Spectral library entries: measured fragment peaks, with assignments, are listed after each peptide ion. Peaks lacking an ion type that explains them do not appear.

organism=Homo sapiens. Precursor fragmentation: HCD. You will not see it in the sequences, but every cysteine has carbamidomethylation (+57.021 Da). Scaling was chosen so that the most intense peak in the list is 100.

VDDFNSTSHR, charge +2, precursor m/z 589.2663
120.081 = 21 <Imm-F>
175.119 = 33 <y1>
187.108 = 26 <a2>
215.102 = 34 <b2>
231.062 = 8 <DD internal>
312.178 = 22 <y2>
330.129 = 73 <b3>
399.210 = 34 <y3>
424.704 = 25 <y7++>
482.217 = 23 <y8++>
500.259 = 38 <y4>
539.731 = 45 <y9++>
580.753 = 10 <parent-NH3++>
587.289 = 73 <y5>
701.332 = 100 <y6>
848.409 = 43 <y7>
963.427 = 62 <y8>
1078.465 = 56 <y9>
P(correct): 0.99

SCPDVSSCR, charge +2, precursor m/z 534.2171
133.043 = 2 <Imm-C(cam)>
175.119 = 3 <y1>
185.092 = 4 <PD-CO internal>
213.087 = 11 <PD internal>
220.075 = 9 <a2>
248.070 = 17 <b2>
312.155 = 3 <PDV internal>
318.123 = 1 <y2-NH3>
335.150 = 1 <y2>
399.188 = 1 <PDVS internal>
405.156 = 1 <y3-NH3>
410.685 = 18 <y7++>
422.182 = 3 <y3>
481.694 = 1 <y8-H2O++>
490.700 = 2 <y8++>
492.188 = 1 <y4-NH3>
509.214 = 19 <y4>
590.272 = 1 <y5-H2O>
608.282 = 36 <y5>
723.309 = 19 <y6>
802.351 = 2 <y7-H2O>
803.336 = 3 <y7-NH3>
820.362 = 100 <y7>
P(correct): 0.99

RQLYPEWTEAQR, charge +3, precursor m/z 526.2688
136.076 = 50 <Imm-Y>
157.109 = 11 <y1-H2O>
158.093 = 8 <y1-NH3>
159.092 = 72 <Imm-W>
175.120 = 60 <y1>
199.109 = 19 <PE-CO internal>
227.103 = 26 <PE internal>
268.142 = 11 <b2-NH3>
285.169 = 14 <b2>
286.152 = 12 <y2-NH3>
303.180 = 7 <y2>
370.258 = 26 <a3>
374.216 = 64 <y3>
398.253 = 57 <b3>
485.250 = 9 <y4-H2O>
503.260 = 51 <y4>
533.322 = 50 <a4>
561.317 = 100 <b4>
604.308 = 75 <y5>
759.419 = 26 <a6>
787.414 = 64 <b6>
790.388 = 41 <y6>
901.421 = 9 <y7-H2O>
919.432 = 6 <y7>
P(correct): 0.99

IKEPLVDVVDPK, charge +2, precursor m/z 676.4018
129.103 = 89 <y1-H2O>
130.087 = 12 <y1-NH3>
147.114 = 15 <y1>
226.157 = 16 <y2-H2O>
242.188 = 37 <b2>
244.167 = 100 <y2>
353.222 = 12 <b3-H2O>
371.231 = 48 <b3>
425.243 = 10 <PLVD internal>
458.263 = 5 <y4>
524.312 = 4 <PLVDV internal>
557.339 = 9 <y5>
623.386 = 4 <PLVDVV internal>
672.361 = 13 <y6>
771.427 = 11 <y7>
884.504 = 5 <y8>
981.571 = 79 <y9>
1092.589 = 4 <y10-H2O>
1108.636 = 31 <b10>
1110.613 = 46 <y10>
P(correct): 0.99